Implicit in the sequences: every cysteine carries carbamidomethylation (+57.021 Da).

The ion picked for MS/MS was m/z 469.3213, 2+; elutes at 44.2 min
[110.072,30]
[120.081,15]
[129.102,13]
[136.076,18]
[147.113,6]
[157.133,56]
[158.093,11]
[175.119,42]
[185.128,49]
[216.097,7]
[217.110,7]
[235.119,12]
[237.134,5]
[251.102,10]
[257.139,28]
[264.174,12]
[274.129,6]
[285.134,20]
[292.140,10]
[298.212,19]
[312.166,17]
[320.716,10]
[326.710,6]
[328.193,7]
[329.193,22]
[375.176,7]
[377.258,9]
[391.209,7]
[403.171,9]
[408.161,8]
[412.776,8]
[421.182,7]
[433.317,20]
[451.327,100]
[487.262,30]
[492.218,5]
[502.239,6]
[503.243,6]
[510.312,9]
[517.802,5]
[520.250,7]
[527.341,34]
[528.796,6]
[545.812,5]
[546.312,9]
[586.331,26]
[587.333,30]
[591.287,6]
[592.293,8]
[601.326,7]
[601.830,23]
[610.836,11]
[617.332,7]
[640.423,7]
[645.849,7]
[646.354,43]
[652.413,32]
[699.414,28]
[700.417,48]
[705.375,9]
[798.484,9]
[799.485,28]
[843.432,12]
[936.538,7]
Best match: LAIIPVRR (probable)
Modified residues: none
Monoisotopic mass: 936.6233 Da
Mass error: +5.1 ppm
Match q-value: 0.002
From protein: Small ribosomal subunit protein uS5 (rps2, Q9C1U8)
Position in protein: 141-148
Measured neutral mass: 936.628 Da
Residues whose order the peaks leave open: P5-R7
Matched peaks: 175.119: y1, 527.341: y4, 264.174: y4++, 640.423: y5, 320.716: y5++, 377.258: y6++, 412.776: y7++, 185.128: b2, 298.212: b3, 158.093: y1-NH3, 510.312: y4-NH3, 157.133: a2

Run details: The sample was taken from Phaffia rhodozyma. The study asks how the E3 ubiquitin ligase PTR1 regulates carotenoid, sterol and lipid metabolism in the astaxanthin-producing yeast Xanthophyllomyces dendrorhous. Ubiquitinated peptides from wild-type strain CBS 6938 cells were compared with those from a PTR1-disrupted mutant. Conditions of this sample: strain: CBS 6938; material: cells; time: 12 h culture; extract: K-ε-GG ubiquitin remnant peptide enrichment. The peptides come from proteins digested with trypsin. Recorded with HCD fragmentation (instrument: Q Exactive HF-X).